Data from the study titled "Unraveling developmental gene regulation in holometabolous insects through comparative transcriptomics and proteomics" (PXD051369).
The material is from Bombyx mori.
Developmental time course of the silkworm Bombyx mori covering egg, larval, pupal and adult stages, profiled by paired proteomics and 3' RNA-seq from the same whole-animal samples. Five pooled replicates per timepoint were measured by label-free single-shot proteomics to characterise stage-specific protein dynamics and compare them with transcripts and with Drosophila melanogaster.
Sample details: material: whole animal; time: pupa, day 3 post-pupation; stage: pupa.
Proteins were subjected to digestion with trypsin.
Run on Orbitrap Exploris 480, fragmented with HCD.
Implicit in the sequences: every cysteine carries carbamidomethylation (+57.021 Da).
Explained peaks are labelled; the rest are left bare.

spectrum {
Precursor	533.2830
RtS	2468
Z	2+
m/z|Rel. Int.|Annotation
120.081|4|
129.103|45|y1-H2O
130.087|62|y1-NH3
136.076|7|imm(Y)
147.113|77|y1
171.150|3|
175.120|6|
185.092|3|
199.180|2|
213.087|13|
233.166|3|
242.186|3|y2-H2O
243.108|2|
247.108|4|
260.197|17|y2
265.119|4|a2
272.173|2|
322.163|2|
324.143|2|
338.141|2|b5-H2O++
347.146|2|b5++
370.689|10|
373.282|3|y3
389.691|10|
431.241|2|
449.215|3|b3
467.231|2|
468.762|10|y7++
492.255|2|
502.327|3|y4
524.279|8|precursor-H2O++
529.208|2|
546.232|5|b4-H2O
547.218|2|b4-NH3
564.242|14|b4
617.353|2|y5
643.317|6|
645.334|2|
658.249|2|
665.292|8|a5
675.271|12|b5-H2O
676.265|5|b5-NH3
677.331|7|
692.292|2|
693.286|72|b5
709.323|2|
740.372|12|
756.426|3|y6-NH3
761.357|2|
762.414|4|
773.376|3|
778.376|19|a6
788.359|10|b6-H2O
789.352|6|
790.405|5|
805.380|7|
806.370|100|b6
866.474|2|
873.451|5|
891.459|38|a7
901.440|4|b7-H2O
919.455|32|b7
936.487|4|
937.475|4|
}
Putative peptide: EYRDELIK (confidence 99%)
Error: +1.1 ppm
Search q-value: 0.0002
Measured neutral mass: 1064.551 Da
Order taken from the database: Y2-R3